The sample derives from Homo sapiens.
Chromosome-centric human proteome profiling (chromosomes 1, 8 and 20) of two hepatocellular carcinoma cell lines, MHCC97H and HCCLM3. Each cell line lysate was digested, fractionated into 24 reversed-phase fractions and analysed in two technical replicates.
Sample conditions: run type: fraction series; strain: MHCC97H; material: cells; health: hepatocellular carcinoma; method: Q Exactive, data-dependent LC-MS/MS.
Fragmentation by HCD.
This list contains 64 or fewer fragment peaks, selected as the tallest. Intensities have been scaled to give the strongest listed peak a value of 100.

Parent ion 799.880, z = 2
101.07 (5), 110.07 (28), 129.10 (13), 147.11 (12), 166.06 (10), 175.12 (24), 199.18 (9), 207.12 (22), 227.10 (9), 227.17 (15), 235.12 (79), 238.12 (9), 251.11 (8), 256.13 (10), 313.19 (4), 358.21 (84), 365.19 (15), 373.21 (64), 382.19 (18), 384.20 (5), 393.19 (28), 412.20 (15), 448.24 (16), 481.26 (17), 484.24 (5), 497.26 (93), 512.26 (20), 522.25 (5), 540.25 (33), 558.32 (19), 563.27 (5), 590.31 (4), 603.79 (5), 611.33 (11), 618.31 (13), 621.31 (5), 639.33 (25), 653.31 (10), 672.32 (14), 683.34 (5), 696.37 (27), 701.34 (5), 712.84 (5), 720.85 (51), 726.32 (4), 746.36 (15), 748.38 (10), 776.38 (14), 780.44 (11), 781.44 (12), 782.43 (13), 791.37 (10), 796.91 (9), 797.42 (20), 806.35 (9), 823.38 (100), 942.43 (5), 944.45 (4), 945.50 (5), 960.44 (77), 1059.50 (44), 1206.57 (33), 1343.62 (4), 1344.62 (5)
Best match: SAPHFVHPNDHANR (confident, 99%)
Mods: none
Calculated monoisotopic mass: 1597.7498 Da
Intensity explained: 65%
Protein's organism: Homo sapiens
Measured neutral mass: 1597.745 Da
Fragment assignments: {"823.38": "y(7)", "497.26": "y(4)", "235.12": "internal PH", "960.44": "y(8)", "720.85": "y(12)²⁺", "1059.50": "y(9)", "540.25": "b(5)", "1206.57": "y(10)", "393.19": "b(4)", "110.07": "imm H", "639.33": "b(6)", "175.12": "y(1)", "207.12": "internal PH-CO", "512.26": "a(5)", "382.19": "internal PHF", "412.20": "y(7)²⁺", "365.19": "a(4)", "776.38": "b(7)", "672.32": "y(11)²⁺", "618.31": "internal PHFVH", "611.33": "a(6)", "748.38": "a(7)", "791.37": "precursor-NH3²⁺", "256.13": "b(3)", "806.35": "y(7)-NH3", "238.12": "b(3)-H2O", "1344.62": "y(11)+i", "603.79": "y(10)²⁺", "621.31": "b(6)-H2O", "942.43": "y(8)-H2O", "522.25": "b(5)-H2O", "726.32": "y(6)", "1343.62": "y(11)"}